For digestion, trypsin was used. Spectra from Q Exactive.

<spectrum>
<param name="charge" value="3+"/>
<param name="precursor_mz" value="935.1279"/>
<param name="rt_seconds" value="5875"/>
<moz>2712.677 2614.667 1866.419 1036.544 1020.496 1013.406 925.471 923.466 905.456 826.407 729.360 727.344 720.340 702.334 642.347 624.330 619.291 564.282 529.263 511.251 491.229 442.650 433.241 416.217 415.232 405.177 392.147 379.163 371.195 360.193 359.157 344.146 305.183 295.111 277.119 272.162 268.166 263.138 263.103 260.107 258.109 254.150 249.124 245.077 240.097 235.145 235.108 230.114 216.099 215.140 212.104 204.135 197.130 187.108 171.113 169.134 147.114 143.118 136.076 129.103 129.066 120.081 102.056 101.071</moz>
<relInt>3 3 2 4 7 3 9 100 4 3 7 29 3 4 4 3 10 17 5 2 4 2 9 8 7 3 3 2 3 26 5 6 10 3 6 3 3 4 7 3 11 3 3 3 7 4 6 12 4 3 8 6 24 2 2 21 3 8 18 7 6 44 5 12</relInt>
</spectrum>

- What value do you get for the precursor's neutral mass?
  2802.362 Da, found by subtracting 1.00728 from the m/z and multiplying the difference by 3.

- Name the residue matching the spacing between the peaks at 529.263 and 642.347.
  For a gap of 113.084, the match is leucine or isoleucine (L/I), with residue mass 113.084.

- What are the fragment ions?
  923.466 → y8
120.081 → F immonium
727.344 → y6
360.193 → int(PVY)
197.130 → int(PV)
169.134 → int(PV-28)
136.076 → Y immonium
564.282 → y5
101.071 → Q immonium
230.114 → int(TQ)
258.109 → int(QE)
619.291 → int(PVYMQ)
305.183 → y3
433.241 → y4
416.217 → y4-17
143.118 → a2
212.104 → int(TQ-18)
129.103 → y1-18
240.097 → int(QE-18)
415.232 → y4-18
1020.496 → b9
263.103 → int(DF)
235.108 → int(DF-28)
277.119 → int(FE)
344.146 → int(VED)
204.135 → y2
102.056 → E immonium
529.263 → b5
359.157 → int(TQE)
235.145 → int(YV-28)
263.138 → int(YV)
216.099 → int(SQ)
1036.544 → y9
491.229 → int(PVYM)
642.347 → b6
905.456 → y8-18
371.195 → int(QEL)
245.077 → int(ED)
249.124 → int(FE-28)
254.150 → b3-18
624.330 → b6-18
260.107 → int(MQ)
392.147 → int(EDF)
215.140 → int(LT)
826.407 → y7
272.162 → b3
147.114 → y1
720.340 → int(PVYMQT)
405.177 → int(FEQ)
295.111 → int(YM)
511.251 → b5-18
379.163 → int(SQY)
171.113 → b2
187.108 → y2-17

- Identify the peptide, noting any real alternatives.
  GLTQELSQYVEDFEQIPVYMQTGK
Posterior probability: 0.99

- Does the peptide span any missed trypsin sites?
  There are none.